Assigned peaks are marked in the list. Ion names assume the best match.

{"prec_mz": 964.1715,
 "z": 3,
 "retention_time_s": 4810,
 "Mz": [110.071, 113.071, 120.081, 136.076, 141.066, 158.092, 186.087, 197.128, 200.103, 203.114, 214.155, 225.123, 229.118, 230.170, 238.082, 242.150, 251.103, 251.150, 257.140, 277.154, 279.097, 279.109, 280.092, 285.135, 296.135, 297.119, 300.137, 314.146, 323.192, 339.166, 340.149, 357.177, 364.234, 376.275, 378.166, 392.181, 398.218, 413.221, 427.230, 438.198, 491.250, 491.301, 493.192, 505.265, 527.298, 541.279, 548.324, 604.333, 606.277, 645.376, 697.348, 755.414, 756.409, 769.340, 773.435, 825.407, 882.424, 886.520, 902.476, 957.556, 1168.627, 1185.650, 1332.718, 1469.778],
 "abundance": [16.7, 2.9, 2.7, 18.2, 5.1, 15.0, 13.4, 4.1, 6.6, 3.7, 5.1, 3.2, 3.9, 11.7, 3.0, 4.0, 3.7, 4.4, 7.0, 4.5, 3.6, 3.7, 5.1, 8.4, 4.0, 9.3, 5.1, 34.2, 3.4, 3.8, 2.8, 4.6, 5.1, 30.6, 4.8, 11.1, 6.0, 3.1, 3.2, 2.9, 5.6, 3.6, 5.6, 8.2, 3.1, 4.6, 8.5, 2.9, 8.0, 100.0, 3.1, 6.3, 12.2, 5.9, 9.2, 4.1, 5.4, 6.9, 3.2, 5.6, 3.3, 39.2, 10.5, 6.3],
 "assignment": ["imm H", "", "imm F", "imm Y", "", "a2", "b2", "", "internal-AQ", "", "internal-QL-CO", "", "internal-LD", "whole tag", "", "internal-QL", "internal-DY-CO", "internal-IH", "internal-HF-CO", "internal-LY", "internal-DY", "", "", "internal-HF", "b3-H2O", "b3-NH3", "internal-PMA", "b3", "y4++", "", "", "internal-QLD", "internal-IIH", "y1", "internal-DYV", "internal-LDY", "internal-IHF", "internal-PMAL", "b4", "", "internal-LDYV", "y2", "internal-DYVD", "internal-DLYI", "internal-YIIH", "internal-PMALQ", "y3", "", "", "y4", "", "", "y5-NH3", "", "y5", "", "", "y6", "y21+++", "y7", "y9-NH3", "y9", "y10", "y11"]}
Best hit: NAQLDYVDLYIIHFPMALQPGDK(+229.16)
Estimated confidence: confident, 99%
Modifications: a TMT 6/10/11-plex tag on K23
Elemental formula: C131[13C]4H205N30[15N]O37S
Backbone bonds with an ion: 13 of 22
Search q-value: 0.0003
Neutral mass: 2889.493 Da

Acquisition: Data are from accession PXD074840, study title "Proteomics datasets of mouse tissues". The sample under study is from Mus musculus. Recorded for this sample: strain: C57BL/6N; sex: male and female mixed in TMT set. Digestion enzyme: trypsin. Acquisition: HCD on Orbitrap Exploris 240.